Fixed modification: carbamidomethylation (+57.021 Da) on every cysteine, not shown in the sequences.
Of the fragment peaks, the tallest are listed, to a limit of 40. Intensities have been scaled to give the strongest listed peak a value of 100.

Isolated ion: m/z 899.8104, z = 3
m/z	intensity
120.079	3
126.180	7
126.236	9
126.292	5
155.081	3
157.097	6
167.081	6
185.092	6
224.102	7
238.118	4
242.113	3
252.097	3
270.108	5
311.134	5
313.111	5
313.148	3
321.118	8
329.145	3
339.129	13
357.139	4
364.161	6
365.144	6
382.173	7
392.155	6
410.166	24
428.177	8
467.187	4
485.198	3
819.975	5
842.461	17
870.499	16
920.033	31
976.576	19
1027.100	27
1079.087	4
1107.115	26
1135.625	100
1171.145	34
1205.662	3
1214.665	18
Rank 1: DGPSAGCTIVTALLSLAMGRPVRQNL, fairly high
Modified residues: only the fixed ones | Elemental formula: C114H197N35O36S2 | Precursor mass error: -0.3 ppm | Explained intensity: 83% | Cleavages seen: 10 of 25 | From protein: Lon protease homolog, mitochondrial (LONP1, P36776) | Species: Homo sapiens | Cleavage: one end was not made by the enzyme | Stretches of unproven order: D1-G2, A12-L26
Peak labels: internal GP 155.081, internal PS-CO 157.097, internal PS-H2O 167.081, internal PS 185.092, a3 242.113, b3-H2O 252.097, b3 270.108, internal GPSA 313.148, a4 329.145, b4-H2O 339.129, b4 357.139, b5-H2O 410.166, b5 428.177, b6-H2O 467.187, b6 485.198, y15^2 819.975, y24^3 842.461, y16^2 870.499, y17^2 920.033, y18^2 976.576, y19^2 1027.100, y20^2 1107.115, y21^2 1135.625, y22^2 1171.145, y23-H2O^2 1205.662, y23^2 1214.665

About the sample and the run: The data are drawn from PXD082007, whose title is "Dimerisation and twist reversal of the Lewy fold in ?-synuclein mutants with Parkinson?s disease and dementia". Material from Homo sapiens was analysed. The sample: material: brain; extract: sarkosyl-insoluble fraction; method: label-free LC-MS/MS, Q Exactive Plus. The enzyme used for digestion was trypsin. Fragmentation was done with HCD.